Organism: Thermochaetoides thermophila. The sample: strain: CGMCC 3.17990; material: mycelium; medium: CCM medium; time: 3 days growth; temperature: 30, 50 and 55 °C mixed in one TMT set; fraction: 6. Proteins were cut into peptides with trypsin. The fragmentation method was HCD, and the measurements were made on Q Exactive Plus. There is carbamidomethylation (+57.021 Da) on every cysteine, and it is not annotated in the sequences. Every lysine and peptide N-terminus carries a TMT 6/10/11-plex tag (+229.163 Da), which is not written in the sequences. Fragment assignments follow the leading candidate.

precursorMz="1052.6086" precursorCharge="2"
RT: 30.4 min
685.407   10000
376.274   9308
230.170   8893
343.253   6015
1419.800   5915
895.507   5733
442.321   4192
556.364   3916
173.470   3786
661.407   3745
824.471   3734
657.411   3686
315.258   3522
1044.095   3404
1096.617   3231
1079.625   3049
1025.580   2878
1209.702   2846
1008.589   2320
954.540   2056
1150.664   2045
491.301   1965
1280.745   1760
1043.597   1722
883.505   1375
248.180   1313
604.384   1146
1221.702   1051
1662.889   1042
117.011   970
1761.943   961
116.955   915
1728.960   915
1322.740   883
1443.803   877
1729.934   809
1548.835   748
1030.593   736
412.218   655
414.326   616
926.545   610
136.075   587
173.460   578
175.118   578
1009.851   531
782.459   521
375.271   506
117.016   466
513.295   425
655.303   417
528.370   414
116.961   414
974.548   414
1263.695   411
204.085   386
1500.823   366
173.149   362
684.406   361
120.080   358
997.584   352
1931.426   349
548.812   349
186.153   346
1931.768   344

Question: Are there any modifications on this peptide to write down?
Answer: No, none to report.

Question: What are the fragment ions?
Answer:
376.274: y1
491.301: y2
604.384: y3
661.407: y4
824.471: y5
895.507: y6
1008.589: y7
1079.625: y8
1150.664: y9
1221.702: y10
1322.740: y11
1419.800: y12
1548.835: y13
1662.889: y14
1761.943: y15
343.253: b1
442.321: b2
556.364: b3
685.407: b4
782.459: b5
883.505: b6
954.540: b7
1025.580: b8
1096.617: b9
1209.702: b10
1280.745: b11
1443.803: b12
1500.823: b13
315.258: a1
414.326: a2
528.370: a3
657.411: a4
926.545: a7
997.584: a8
1043.597: parent-H2O²⁺
1044.095: parent-NH3²⁺
412.218: internal PTAAA
136.075: imm. Y
230.170: whole tag

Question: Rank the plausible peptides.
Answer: IVNEPTAAAIAYGLDK, 99%

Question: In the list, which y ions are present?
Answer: y1, y2, y3, y4, y5, y6, y7, y8, y9, y10, y11, y12, y13, y14 and y15.

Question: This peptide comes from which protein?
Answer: Endoplasmic reticulum chaperone BiP (CTHT_0044200, G0S916, Chaetomium thermophilum), residues 208 to 223.